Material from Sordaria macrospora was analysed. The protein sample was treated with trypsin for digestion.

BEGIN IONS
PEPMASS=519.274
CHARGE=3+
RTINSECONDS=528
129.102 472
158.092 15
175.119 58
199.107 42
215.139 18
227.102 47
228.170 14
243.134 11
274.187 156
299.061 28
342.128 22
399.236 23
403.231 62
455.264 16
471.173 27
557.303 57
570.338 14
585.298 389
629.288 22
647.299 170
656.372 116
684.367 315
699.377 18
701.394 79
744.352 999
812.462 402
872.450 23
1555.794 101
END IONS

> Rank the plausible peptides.
LERGEVKPEDEVR 0.99

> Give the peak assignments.
158.09 is y1-NH3, 175.12 is y1, 199.11 is PE-CO internal, 215.14 is a2, 227.10 is PE internal, 228.17 is VK internal, 243.13 is b2, 274.19 is y2, 342.13 is PED internal, 399.24 is b3, 403.23 is y3, 455.26 is b8^2, 471.17 is PEDE internal, 557.30 is a5, 585.30 is b5, 629.29 is y5-H2O, 647.30 is y5, 656.37 is a6, 684.37 is b6, 744.35 is y6, 812.46 is b7, 872.45 is y7